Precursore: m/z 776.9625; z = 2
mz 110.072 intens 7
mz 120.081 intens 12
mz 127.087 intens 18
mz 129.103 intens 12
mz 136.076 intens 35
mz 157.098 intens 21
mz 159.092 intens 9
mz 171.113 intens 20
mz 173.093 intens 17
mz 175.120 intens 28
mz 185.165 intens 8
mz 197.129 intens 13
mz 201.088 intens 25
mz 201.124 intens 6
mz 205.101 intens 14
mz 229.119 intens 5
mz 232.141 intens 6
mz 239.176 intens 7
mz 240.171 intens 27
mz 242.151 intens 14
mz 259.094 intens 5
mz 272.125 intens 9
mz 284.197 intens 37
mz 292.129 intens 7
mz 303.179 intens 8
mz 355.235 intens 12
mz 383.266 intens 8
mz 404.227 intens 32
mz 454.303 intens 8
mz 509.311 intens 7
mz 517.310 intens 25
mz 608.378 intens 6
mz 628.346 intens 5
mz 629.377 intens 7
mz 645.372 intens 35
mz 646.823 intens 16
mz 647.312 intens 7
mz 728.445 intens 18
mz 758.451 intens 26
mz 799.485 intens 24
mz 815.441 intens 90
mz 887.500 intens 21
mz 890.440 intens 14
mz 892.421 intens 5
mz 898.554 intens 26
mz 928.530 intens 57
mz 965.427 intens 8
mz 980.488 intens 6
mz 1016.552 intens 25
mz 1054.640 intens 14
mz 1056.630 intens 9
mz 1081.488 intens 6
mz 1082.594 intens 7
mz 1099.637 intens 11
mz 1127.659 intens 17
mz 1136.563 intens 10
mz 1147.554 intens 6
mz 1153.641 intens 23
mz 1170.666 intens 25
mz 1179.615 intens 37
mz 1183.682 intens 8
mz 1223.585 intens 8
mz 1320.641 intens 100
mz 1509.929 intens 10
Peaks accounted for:
175.120 → y1 +R
629.377 → y5
815.441 → y7 +GE
928.530 → y8 +I
1099.637 → y9 +K[+43.0058]
1170.666 → y10 +A
171.113 → b2 +VA
284.197 → b3 +L
383.266 → b4 +V
454.303 → b5 +A
1082.594 → y9-NH3
1153.641 → y10-NH3
608.378 → b6-NH3
355.235 → internal ALVA
Rank 1: VALVAK[+43.0058]IGENINIR - strong, 90%
Matched intensity: 29%
From protein: Elongation factor Ts (tsf, A0ABD0BS32)
Species: Enterobacter cloacae

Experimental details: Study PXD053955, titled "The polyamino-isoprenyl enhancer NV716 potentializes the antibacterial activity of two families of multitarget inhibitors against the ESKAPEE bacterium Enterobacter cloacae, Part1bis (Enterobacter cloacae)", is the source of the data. Sample species: Enterobacter cloacae. Proteins were subjected to digestion with trypsin. Source instrument: Q Exactive Plus. Fragments with a clear isotope pattern were recalculated as singly charged ions.